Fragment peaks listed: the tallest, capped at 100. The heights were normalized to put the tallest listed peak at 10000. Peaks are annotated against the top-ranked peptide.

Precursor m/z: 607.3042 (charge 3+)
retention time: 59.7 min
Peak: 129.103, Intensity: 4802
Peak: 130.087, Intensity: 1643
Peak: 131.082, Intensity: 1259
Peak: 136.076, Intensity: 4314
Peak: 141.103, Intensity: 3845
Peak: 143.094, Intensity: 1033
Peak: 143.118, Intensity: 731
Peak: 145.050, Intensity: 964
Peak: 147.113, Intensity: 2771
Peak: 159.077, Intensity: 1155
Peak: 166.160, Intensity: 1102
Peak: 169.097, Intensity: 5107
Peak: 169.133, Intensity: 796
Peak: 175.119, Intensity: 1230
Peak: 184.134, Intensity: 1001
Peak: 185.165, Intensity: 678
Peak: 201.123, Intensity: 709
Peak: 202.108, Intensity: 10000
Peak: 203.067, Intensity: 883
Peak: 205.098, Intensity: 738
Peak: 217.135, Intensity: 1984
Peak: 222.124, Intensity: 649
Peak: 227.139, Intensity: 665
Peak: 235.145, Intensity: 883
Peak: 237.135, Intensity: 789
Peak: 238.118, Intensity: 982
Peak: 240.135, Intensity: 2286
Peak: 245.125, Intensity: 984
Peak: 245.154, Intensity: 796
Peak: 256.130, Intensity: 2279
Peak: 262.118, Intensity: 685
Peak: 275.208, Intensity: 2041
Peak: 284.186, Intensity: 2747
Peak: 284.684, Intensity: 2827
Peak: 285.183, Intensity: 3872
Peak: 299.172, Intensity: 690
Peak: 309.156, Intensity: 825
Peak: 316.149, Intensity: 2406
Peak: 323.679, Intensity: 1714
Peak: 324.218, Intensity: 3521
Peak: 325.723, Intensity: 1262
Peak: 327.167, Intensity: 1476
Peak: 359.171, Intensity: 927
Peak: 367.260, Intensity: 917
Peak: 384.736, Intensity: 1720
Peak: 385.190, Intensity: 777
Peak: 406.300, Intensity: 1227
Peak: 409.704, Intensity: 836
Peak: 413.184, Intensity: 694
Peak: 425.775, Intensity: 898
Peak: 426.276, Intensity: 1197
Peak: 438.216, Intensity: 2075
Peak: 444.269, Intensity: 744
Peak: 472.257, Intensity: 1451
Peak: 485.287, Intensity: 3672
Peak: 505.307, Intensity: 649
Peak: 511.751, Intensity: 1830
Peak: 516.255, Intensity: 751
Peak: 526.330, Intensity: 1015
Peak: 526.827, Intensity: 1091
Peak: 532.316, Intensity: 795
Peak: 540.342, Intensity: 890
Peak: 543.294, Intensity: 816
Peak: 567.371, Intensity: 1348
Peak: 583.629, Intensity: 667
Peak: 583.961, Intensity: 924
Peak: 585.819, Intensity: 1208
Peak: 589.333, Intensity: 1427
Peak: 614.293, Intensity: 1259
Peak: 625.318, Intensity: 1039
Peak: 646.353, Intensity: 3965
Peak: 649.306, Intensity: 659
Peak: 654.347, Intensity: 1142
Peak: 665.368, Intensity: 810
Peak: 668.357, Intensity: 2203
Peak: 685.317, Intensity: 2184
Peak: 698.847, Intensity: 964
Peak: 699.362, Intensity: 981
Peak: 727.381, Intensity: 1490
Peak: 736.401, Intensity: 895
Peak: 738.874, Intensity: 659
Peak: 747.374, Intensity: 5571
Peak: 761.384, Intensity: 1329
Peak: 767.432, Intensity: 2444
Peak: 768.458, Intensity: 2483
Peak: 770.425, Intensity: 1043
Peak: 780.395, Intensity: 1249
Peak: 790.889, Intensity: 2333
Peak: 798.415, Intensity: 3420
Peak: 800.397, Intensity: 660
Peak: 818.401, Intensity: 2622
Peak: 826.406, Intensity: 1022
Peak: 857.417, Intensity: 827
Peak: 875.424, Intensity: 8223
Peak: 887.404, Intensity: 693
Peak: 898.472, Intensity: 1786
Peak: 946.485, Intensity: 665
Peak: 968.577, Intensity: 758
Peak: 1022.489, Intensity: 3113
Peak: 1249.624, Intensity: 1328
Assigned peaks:
ion	m/z
y1 +K	147.113
y2 +K	275.208
y6	589.333
y7 +G	646.353
y7++	323.679
y8 +N[+0.9840]	761.384
y9 +G	818.401
y9++	409.704
y10 +G	875.424
y10++	438.216
y11 +F	1022.489
y11++	511.751
y14 +GGL	1249.624
y14++	625.318
y15++ +F	698.847
y16++ +P	747.374
y17++ +S	790.889
y18++ +A	826.406
y19+++ +P	583.629
b2 +AP	169.097
b3 +A	240.135
b4 +S	327.167
b9	798.415
y1-H2O	129.103
y1-NH3	130.087
y9-H2O	800.397
y10-H2O	857.417
b3-H2O	222.124
b4-H2O	309.156
a2	141.103
a4	299.172
a9	770.425
int AS-CO	131.082
int AS	159.077
int FG	205.098
int PAS-H2O	238.118
int PAS	256.130
int FGG	262.118
int PFGG	359.171
int PFGGL	472.257
y19+++ isotope	583.961
Matches: {"APASPFGGLFGGN[+0.9840]GGGAEKK": 0.99}
Modified residues: deamidation on N13; Elemental formula: C81H122N22O26; Matched intensity: 48%; Bonds covered: 14 of 19; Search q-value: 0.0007; Protein: Uncharacterized protein (Esi_0283_0013, D8LK88); Protein's organism: Ectocarpus siliculosus; Neutral mass: 1818.891 Da

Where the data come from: The sample was taken from Ectocarpus siliculosus. Experimental condition: strain: Ec32; material: histones from isolated nuclei; extract: acid-extracted histones, SDS-PAGE gel band, protease digest. Proteins were cut into peptides with trypsin. Spectra were recorded on Q Exactive HF-X using HCD fragmentation.